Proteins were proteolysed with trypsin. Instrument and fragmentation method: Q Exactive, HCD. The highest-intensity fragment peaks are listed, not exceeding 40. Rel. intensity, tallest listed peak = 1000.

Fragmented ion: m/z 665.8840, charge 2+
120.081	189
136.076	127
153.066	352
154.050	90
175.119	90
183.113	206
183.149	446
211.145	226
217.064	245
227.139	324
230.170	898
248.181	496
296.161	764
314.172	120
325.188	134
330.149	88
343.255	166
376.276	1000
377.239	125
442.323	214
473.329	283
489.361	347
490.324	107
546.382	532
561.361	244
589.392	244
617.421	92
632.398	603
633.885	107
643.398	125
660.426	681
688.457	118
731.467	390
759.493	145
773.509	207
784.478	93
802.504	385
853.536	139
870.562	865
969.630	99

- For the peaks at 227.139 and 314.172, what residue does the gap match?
  The distance between the peaks is 87.033, which fits the residue mass of serine (S), 87.032.

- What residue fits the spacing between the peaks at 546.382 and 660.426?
  The distance between the peaks is 114.044, which fits the residue mass of asparagine (N), 114.043.

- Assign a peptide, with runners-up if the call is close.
  [+42.0106]-ALSM[+15.9949]PLNGLK[+229.1629]
Confidence in the match: 0.99

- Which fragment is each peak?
  int(PL-CO) at 183.149, int(PL) at 211.145, b2 at 227.139, intact tag at 230.170, b3-H2O at 296.161, b3 at 314.172, int(PLN) at 325.188, y1 at 376.276, y2 at 489.361, y3 at 546.382, parent-CH4SO++ at 633.885, y4-NH3 at 643.398, y4 at 660.426, y5 at 773.509, y6-NH3 at 853.536, y6 at 870.562

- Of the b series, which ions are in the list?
  b2 and b3.

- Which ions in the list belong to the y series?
  y1, y2, y3, y4, y5 and y6.

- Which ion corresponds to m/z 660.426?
  The signal at m/z 660.426 corresponds to y4, namely the last 4 residues (NGLK), charge 1+.